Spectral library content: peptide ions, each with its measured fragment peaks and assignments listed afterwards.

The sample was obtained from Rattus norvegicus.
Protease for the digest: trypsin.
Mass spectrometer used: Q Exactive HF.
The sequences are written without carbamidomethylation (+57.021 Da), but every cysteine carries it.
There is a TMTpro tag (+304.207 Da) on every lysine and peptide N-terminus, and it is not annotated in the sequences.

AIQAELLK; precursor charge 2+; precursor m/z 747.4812
[110.071,1]
[179.170,1]
[230.170,8]
[232.177,2]
[233.180,5]
[305.214,9] <cleaved tag>
[348.256,6] <a_1>
[376.251,25] <b_1>
[376.287,3]
[388.288,2]
[404.283,12]
[418.298,5]
[442.230,2] <internal IQAE>
[451.320,22] <y_1>
[461.340,3] <a_2>
[489.335,17] <b_2>
[506.362,1]
[555.313,1]
[564.404,13] <y_2>
[589.399,2] <a_3>
[617.394,17] <b_3>
[660.436,2] <a_4>
[677.488,13] <y_3>
[688.431,12] <b_4>
[719.428,2]
[738.475,2] <p-H2O++>
[769.418,2]
[773.431,2]
[788.520,1] <y_4-H2O>
[789.478,4] <a_5>
[806.530,10] <y_4>
[817.473,30] <b_5>
[877.567,14] <y_5>
[886.514,2]
[902.563,3] <a_6>
[930.557,26] <b_6>
[958.574,1]
[987.615,2] <y_6-H2O>
[988.600,4] <y_6-NH3>
[1005.626,11] <y_6>
[1015.649,1] <a_7>
[1029.609,1]
[1043.641,17] <b_7>
[1061.653,2]
[1100.641,2]
[1107.664,2]
[1118.711,9] <y_7>
[1189.747,5]
[1261.782,4]
[1264.792,5]
[1315.798,4]
[1319.810,6]
[1332.816,55]
[1336.829,63]
[1363.818,2]
[1476.929,3]
[1493.953,100] <p>
Assignment confidence: 0.99

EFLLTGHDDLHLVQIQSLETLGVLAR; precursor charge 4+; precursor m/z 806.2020
[110.071,36] <Imm-H>
[120.081,16] <Imm-F>
[136.076,10]
[175.119,19] <y_1>
[284.125,20]
[305.215,6] <cleaved tag>
[323.225,6]
[348.257,14]
[359.204,7]
[397.208,6]
[405.214,16]
[418.299,10]
[451.320,31]
[515.330,19] <y_5>
[581.327,10] <b_2>
[598.389,17]
[628.415,10] <y_6>
[664.436,11]
[694.410,16] <b_3>
[721.459,8]
[728.435,7]
[729.464,24] <y_7>
[763.492,52]
[789.471,22]
[817.474,11]
[827.504,6]
[835.500,36]
[842.458,14]
[858.505,32] <y_8>
[870.545,6]
[920.589,6]
[948.585,45]
[971.502,8]
[971.589,16] <y_9>
[985.573,10]
[1015.504,5]
[1058.622,38] <y_10>
[1072.550,13]
[1098.659,6]
[1108.597,19]
[1129.725,9]
[1169.660,8] <y_11-NH3>
[1186.681,23] <y_11>
[1211.628,24]
[1231.704,7]
[1299.766,11] <y_12>
[1332.677,39] <b_9>
[1417.761,10] <a_10>
[1427.826,7] <y_13>
[1445.761,61] <b_10>
[1453.857,13]
[1554.824,33] <a_11>
[1582.820,100] <b_11>
[1667.904,9] <a_12>
[1695.903,51] <b_12>
[1766.977,8] <a_13>
[1794.970,40] <b_13>
[1812.002,9]
[1923.031,67] <b_14>
[2035.114,11]
[2164.177,8] <b_16>
[2233.191,12] <b_17-H2O>
[2275.259,8]
[2487.343,7]
Assignment confidence: 0.99

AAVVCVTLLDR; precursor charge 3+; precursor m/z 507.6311
[110.071,5]
[116.016,4]
[116.071,2]
[117.102,3]
[120.081,8]
[136.076,2]
[141.102,2]
[158.092,4] <y_1-NH3>
[159.092,2]
[169.097,4]
[175.119,31] <y_1>
[187.144,7] <internal TL-CO>
[201.123,3] <internal VT>
[215.139,5] <internal TL>
[230.170,6]
[232.111,13] <internal VC-CO>
[232.177,2]
[233.180,4]
[260.106,6] <internal VC>
[273.119,6] <y_2-NH3>
[290.146,5] <y_2>
[296.196,3]
[305.214,6] <cleaved tag>
[323.225,3]
[343.143,5] <internal CVT-H2O>
[348.256,5] <a_1>
[361.154,4] <internal CVT>
[376.251,16] <b_1>
[386.203,6] <y_3-NH3>
[392.246,10]
[403.230,17] <y_3>
[409.273,2]
[419.293,4] <a_2>
[434.257,6]
[435.288,16]
[446.285,3]
[447.288,68] <b_2>
[451.320,9]
[489.263,6]
[516.314,20] <y_4>
[518.362,11] <a_3>
[545.353,5]
[546.357,100] <b_3>
[573.336,4]
[599.351,2] <y_5-H2O>
[600.333,2] <y_5-NH3>
[617.362,70] <y_5>
[617.430,3] <a_4>
[644.422,2]
[645.425,47] <b_4>
[660.425,3]
[698.420,3] <y_6-H2O>
[714.447,20]
[716.430,40] <y_6>
[777.461,4] <a_5>
[805.456,14] <b_5>
[858.449,3] <y_7-H2O>
[859.434,3] <y_7-NH3>
[876.460,47] <y_7>
[886.427,3]
[975.529,7] <y_8>
[1108.662,2]
[1240.769,2]
[1351.801,2]
Assignment confidence: 0.99

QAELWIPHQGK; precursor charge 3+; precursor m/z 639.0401
[110.071,46] <Imm-H>
[120.081,13]
[136.076,5]
[159.092,46] <Imm-W>
[166.061,10]
[175.087,3]
[175.119,9]
[187.087,3]
[207.124,9] <internal PH-CO>
[230.170,11]
[232.177,4]
[233.180,7]
[235.119,33] <internal PH>
[266.125,3] <internal HQ>
[305.215,14] <cleaved tag>
[323.225,25]
[348.257,6]
[363.178,7] <internal PHQ>
[388.288,6]
[418.299,3]
[433.273,11] <b_1>
[440.283,11]
[451.320,23] <y_1>
[504.311,7] <b_2>
[507.340,3]
[508.342,40] <y_2>
[605.360,3] <a_3>
[618.391,4] <y_3-H2O>
[619.374,13] <y_3-NH3>
[632.351,3]
[633.353,49] <b_3>
[635.399,3]
[636.401,40] <y_3>
[709.376,3]
[710.376,8]
[713.387,3]
[714.390,5]
[718.443,8] <a_4>
[738.422,5]
[745.435,6]
[746.438,100] <b_4>
[763.374,3]
[773.460,37] <y_4>
[783.444,9]
[803.459,7]
[853.484,5] <y_5-NH3>
[869.515,3]
[870.512,70] <y_5>
[888.530,5]
[904.522,20] <a_5>
[916.543,4]
[931.514,3]
[932.517,63] <b_5>
[954.501,3]
[1045.602,24] <b_6>
[1116.575,5]
[1120.585,7]
[1231.678,3]
[1276.709,8]
[1593.861,6]
[1597.880,6]
[1602.878,3]
[1753.992,37]
[1914.132,12]
Assignment confidence: 0.99

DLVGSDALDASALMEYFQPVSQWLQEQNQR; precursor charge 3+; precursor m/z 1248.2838
[120.081,6] <Imm-F>
[136.076,5] <Imm-Y>
[138.055,25]
[168.065,9]
[169.133,5]
[175.119,7] <y_1>
[186.076,8]
[204.087,22]
[261.090,6] <internal ME>
[274.092,10]
[283.144,4]
[292.105,4]
[348.256,5]
[366.139,9]
[417.220,8] <y_3>
[420.241,6] <b_1>
[451.320,13]
[533.326,9] <b_2>
[545.278,12] <y_4>
[559.238,5]
[564.404,10]
[632.394,30] <b_3>
[674.320,12] <y_5>
[689.415,6] <b_4>
[776.447,7] <b_5>
[802.380,20] <y_6>
[891.474,24] <b_6>
[915.463,17] <y_7>
[962.511,71] <b_7>
[1075.596,52] <b_8>
[1101.545,22] <y_8>
[1168.038,5]
[1172.612,6] <b_9-H2O>
[1174.037,6]
[1190.622,38] <b_9>
[1229.600,9] <y_9>
[1261.660,36] <b_10>
[1316.634,29] <y_10>
[1330.680,36] <b_11-H2O>
[1348.692,20] <b_11>
[1401.718,48] <b_12-H2O>
[1415.696,4] <y_11>
[1419.729,17] <b_12>
[1495.728,8] <y_12-NH3>
[1512.755,100] <y_12>
[1532.816,24] <b_13>
[1622.806,5] <y_13-H2O>
[1623.791,8] <y_13-NH3>
[1640.812,15] <y_13>
[1663.853,4] <b_14>
[1787.883,14] <y_14>
[1792.898,6] <b_15>
[1950.947,4] <y_15>
[2316.053,6]
[2364.077,11]
[2390.088,5]
[2408.104,7]
[2432.192,5]
[2496.161,10]
[3027.462,7]
[3254.597,16]
[3417.652,10]
[3530.747,8]
[3587.769,6]
Assignment confidence: 0.99